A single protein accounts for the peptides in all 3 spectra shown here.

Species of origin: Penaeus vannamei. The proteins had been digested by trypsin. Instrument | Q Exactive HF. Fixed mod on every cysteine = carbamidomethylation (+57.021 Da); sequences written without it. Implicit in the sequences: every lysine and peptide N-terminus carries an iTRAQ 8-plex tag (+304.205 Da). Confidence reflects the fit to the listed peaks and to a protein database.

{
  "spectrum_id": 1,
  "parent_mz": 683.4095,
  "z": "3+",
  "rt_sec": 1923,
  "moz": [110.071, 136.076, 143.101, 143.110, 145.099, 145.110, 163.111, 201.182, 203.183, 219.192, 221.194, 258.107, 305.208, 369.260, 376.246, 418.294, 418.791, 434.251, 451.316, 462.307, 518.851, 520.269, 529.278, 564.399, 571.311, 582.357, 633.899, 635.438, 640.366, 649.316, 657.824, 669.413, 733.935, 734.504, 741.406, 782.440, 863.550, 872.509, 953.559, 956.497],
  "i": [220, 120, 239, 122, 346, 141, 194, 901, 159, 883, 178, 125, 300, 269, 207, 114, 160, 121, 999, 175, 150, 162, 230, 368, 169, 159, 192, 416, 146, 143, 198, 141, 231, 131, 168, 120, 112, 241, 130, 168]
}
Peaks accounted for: 451.32 is y1 +K, 582.36 is y2 +M, 782.44 is y4 +AE, 369.26 is b1 2+ +K, 418.79 is b2 2+ +V, 462.31 is b3 2+ +S, 518.85 is b4 2+ +L, 633.90 is b6 2+ +TE, 669.41 is b7 2+ +A, 733.94 is b8 2+ +E
Ranking:
  KVSLTEAEMK (0.99)

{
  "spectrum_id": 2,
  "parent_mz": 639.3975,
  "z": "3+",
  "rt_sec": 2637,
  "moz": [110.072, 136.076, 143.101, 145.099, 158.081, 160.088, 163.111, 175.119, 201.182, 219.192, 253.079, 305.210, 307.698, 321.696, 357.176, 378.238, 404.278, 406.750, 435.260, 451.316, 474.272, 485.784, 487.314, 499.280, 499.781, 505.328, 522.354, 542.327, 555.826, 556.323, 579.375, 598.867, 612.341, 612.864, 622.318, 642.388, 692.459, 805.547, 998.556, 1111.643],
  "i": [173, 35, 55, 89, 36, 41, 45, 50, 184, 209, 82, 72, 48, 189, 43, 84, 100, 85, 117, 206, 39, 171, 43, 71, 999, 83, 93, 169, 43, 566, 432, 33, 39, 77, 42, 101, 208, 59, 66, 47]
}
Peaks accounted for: 451.32 is y1 +K, 522.35 is y2 +A, 579.38 is y3 +G, 692.46 is y4 +L, 805.55 is y5 +L, 404.28 is b1 +V, 505.33 is b2 +T, 642.39 is b3 +H, 321.70 is b3 2+, 378.24 is b4 2+ +L, 406.75 is b5 2+ +G, 435.26 is b6 2+ +G, 998.56 is b7 +E, 499.78 is b7 2+, 1111.64 is b8 +L, 556.32 is b8 2+, 612.86 is b9 2+ +L, 487.31 is b2-H2O, 357.18 is internal-LGGE, 110.07 is imm. H, 305.21 is cleaved tag
Ranking:
  VTHLGGELLLGAK (0.99)

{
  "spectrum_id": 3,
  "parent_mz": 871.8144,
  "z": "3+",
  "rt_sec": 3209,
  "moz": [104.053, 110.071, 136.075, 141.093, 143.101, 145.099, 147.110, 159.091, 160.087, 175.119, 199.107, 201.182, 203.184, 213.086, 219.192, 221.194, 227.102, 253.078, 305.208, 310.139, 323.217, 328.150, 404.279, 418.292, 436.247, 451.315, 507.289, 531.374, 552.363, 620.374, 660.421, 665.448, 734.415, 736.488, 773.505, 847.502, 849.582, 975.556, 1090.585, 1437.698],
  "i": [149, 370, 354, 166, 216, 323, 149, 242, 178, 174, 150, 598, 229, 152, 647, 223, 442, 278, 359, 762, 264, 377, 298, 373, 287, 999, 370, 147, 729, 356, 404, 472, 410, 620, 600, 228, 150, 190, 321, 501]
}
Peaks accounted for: 451.32 is y1 +K, 552.36 is y2 +T, 665.45 is y3 +L, 736.49 is y4 +A, 436.25 is b1 +M, 507.29 is b2 +A, 620.37 is b3 +I, 734.42 is b4 +N, 847.50 is b5 +L, 975.56 is b6 +Q, 1090.59 is b7 +D, 1437.70 is b10 +MTD, 199.11 is internal-PE-CO, 213.09 is internal-DP, 227.10 is internal-PE, 310.14 is internal-PET-H2O, 328.15 is internal-PET, 104.05 is imm. M
Ranking:
  MAINLQDMTDPETIALTK (0.99)

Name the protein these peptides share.
Spermatogonial stem-cell renewal factor (C7M84_019389, A0A3R7P724).

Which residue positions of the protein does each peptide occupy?
MAINLQDMTDPETIALTK (442-459), KVSLTEAEMK (529-538), VTHLGGELLLGAK (670-682).

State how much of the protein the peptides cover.
Residue count: 41 covered of 839 total (5%).